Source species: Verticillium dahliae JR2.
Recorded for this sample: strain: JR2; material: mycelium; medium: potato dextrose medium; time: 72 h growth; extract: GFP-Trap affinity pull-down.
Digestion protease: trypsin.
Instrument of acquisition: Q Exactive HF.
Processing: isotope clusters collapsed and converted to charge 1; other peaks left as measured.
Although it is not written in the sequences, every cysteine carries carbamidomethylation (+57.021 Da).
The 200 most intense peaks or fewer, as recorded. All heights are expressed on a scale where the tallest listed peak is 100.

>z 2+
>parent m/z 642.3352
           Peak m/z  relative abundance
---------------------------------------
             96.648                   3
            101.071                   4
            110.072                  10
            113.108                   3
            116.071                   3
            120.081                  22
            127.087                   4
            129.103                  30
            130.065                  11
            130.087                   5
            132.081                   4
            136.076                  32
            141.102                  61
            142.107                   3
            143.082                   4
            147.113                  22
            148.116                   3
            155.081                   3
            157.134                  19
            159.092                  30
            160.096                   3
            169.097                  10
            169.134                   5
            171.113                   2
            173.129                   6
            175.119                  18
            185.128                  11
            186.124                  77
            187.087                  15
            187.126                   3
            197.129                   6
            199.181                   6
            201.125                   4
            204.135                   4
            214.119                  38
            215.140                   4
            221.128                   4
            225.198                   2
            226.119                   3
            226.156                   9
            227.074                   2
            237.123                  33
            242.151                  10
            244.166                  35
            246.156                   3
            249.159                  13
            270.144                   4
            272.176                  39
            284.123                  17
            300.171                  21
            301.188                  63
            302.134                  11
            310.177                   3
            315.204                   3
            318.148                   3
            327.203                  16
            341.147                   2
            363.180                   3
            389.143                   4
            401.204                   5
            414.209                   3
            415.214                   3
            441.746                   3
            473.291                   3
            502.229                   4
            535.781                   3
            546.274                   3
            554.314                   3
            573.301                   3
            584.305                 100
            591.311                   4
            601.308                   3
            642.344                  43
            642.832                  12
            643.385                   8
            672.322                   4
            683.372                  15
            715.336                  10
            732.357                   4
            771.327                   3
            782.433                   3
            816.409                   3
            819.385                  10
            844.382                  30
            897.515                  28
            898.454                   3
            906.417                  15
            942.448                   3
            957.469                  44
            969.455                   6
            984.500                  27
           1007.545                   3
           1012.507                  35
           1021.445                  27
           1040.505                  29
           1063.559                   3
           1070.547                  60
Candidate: IWSDVVPGEPGK - secure, 99%
Explained intensity: 36%
Bonds covered: 7 of 11
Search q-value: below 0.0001
Fragment annotation: 129.103 = y1-H2O; 130.087 = y1-NH3; 147.113 = y1; 148.116 = y1 13C; 159.092 = Imm-W; 160.096 = Imm-W 13C; 186.124 = y2-H2O; 187.126 = y2-H2O 13C; 204.135 = y2; 272.176 = a2; 284.123 = int(PGE); 300.171 = b2; 301.188 = y3; 302.134 = int(SDV); 341.147 = int(GEPG); 389.143 = int(WSD); 401.204 = int(SDVV); 502.229 = b4; 584.305 = y6; 683.372 = y7; 782.433 = y8; 984.500 = y10